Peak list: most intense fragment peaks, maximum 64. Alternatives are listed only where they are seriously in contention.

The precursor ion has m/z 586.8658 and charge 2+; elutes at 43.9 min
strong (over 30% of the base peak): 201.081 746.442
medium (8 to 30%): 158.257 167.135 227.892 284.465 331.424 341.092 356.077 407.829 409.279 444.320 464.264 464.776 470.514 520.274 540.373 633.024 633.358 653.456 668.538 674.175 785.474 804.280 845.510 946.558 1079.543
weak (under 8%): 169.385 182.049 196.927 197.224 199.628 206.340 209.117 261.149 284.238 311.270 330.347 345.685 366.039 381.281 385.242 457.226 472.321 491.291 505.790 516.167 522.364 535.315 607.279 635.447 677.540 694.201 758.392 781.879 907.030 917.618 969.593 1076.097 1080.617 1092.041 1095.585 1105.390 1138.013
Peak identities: b(4)-H2O = 409.279 | y(8)-H2O(2+) = 464.776 | y(4) = 520.274 | b(5)-H2O = 522.364 | b(5) = 540.373 | y(5) = 633.358 | b(6)-H2O = 635.447 | b(6) = 653.456 | y(6) = 746.442 | y(7) = 845.510 | y(8) = 946.558
Putative peptide: ILTVILPFEK (secure)
Elemental formula: C58H97N11O14; Share of listed intensity explained: 28%; Bond coverage: 5 of 9; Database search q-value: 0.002; Measured neutral mass: 1171.717 Da; Termini: one end was not made by the enzyme

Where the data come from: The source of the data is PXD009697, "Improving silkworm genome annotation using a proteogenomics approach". The biological source of the sample is Bombyx mori. Proteolysis: trypsin. Instrument for these spectra: LTQ Orbitrap.